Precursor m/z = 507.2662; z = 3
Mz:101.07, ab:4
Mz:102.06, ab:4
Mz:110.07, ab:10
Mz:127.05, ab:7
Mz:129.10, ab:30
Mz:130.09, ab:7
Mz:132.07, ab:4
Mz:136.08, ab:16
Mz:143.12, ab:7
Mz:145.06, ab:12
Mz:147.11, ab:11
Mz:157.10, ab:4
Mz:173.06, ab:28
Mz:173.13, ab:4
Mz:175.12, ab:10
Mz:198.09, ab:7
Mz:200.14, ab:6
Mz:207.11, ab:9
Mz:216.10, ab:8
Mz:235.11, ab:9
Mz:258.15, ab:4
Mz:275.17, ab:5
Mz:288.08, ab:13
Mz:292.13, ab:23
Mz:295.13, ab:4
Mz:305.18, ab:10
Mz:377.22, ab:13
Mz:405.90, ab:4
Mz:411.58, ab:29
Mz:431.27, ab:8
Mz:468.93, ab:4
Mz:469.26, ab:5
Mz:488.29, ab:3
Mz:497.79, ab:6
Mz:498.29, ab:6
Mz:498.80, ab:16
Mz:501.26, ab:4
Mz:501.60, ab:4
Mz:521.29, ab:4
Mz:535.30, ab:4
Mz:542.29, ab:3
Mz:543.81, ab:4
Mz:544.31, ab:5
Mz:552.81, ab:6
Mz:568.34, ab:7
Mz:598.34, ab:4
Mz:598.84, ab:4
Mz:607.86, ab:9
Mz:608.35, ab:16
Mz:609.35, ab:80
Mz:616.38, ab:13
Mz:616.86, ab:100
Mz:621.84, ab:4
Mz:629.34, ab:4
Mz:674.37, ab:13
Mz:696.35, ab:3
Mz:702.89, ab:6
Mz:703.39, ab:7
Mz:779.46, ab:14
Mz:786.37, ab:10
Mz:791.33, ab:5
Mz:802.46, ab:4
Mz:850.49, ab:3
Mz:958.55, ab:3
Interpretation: DGDPSRYLGKGVQK (confidence 0.90)
Molecular formula: C65H106N20O22
Calculated monoisotopic mass: 1518.7791 Da
Precursor error: -1.5 ppm
Backbone bonds with an ion: 9 of 13
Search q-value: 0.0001
Observed mass: 1518.777 Da
Interpreted peaks: 101.07 (imm Q), 129.10 (y1-H2O), 130.09 (y1-NH3), 136.08 (imm Y), 145.06 (a2), 147.11 (y1), 157.10 (GV internal), 173.06 (b2), 258.15 (y2-NH3), 275.17 (y2), 288.08 (b3), 411.58 (y11^3), 431.27 (y4), 468.93 (y13^3), 469.26 (y13^3 M+1), 501.26 (precursor-H2O^3), 501.60 (precursor-H2O^3 M+1), 568.34 (y10^2), 607.86 (y11-H2O^2), 608.35 (y11-NH3^2), 616.38 (y6), 616.86 (y11^2), 674.37 (y12^2), 702.89 (y13^2), 703.39 (y13^2 M+1), 791.33 (b7)

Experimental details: Organism: Desulfofundulus sp. TPOSR. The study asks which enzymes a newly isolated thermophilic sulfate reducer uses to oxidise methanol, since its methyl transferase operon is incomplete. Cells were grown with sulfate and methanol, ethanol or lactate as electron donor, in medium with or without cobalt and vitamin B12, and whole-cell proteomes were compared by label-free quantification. Sample details: strain: TPOSR (DSM 110707); genome: GCF_011393055.1; material: cells; treatment: lactate (20 mM) as electron donor; time: mid-exponential phase. Proteins were digested with trypsin. Spectra were recorded on Orbitrap Exploris 480 using HCD fragmentation.